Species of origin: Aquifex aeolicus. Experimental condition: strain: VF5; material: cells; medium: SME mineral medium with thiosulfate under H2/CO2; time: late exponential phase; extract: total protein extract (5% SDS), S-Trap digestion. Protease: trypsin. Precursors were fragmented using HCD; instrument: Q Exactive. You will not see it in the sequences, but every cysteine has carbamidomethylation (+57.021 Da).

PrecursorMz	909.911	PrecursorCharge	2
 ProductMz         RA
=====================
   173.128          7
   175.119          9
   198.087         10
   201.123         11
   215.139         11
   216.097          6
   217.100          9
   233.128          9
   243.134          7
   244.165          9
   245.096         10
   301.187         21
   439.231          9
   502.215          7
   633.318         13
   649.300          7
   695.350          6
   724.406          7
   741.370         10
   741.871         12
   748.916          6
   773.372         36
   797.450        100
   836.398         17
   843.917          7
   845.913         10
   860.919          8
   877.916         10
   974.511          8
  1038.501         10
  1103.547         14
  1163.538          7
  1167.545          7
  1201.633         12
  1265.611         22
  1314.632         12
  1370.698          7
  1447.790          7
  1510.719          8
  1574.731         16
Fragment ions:
y1 +R: 175.119
y5: 695.350
y9: 1038.501
y10 +E: 1167.545
y11 +F: 1314.632
y13 +PY: 1574.731
y14^2+ +P: 836.398
b2 +M[Oxidation]P: 245.096
y9-64: 974.511
y10-64: 1103.547
y11-17^2+: 649.300
a2: 217.100
prec-64^2+: 877.916
Suggested sequence: M[Oxidation]PPYFEGGQTPLYM[Oxidation]R (prob. 99%)
PTMs: oxidation on M1 and oxidation on M14; Calculated monoisotopic mass: 1817.8117 Da; Matched intensity: 26%; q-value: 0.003; Protein: Large ribosomal subunit protein uL15 (rplO, O67561); Neutral mass: 1817.807 Da